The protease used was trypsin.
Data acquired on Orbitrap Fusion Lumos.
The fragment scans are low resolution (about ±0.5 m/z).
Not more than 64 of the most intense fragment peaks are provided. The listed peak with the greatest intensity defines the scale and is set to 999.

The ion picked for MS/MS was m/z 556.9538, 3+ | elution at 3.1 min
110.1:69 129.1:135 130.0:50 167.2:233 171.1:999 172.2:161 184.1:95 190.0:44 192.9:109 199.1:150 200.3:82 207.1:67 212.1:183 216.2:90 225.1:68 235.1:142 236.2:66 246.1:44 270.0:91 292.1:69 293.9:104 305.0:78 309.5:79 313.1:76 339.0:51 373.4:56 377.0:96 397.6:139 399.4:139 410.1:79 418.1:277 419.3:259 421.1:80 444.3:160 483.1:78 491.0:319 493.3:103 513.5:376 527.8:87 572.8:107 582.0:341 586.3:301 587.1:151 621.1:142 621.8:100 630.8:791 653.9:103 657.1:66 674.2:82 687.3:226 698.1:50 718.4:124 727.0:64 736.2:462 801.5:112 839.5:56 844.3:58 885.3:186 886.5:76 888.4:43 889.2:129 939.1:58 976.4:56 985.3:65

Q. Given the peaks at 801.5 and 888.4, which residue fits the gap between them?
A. A residue mass of 87.0, that of serine (S), matches the observed gap of 86.9.

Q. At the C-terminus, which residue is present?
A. K = lysine.

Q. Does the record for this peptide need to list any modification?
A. Modifications to report: none.

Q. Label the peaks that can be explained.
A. 418.1 = y4, 586.3 = y6, 293.9 = y6²⁺, 657.1 = y7, 801.5 = y9, 888.4 = y10, 513.5 = y11²⁺, 582.0 = y12²⁺, 687.3 = y14²⁺, 736.2 = y15²⁺, 491.0 = y15³⁺, 199.1 = b2, 410.1 = b4, 718.4 = b15²⁺, 129.1 = y1-H2O, 216.2 = y2-H2O, 572.8 = y12-H2O²⁺, 727.0 = y15-H2O²⁺, 171.1 = a2, 110.1 = H immonium, 587.1 = y6 M+1

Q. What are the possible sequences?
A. VVPNPHHSGSAPAPSSK [near certain, 99%]

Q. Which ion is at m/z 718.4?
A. The peak at m/z 718.4 is the ion b15²⁺, which here means the first 15 residues (VVPNPHHSGSAPAPS), charge 2+.

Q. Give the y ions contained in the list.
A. y4, y6, y7, y9, y10, y11, y12, y14 and y15.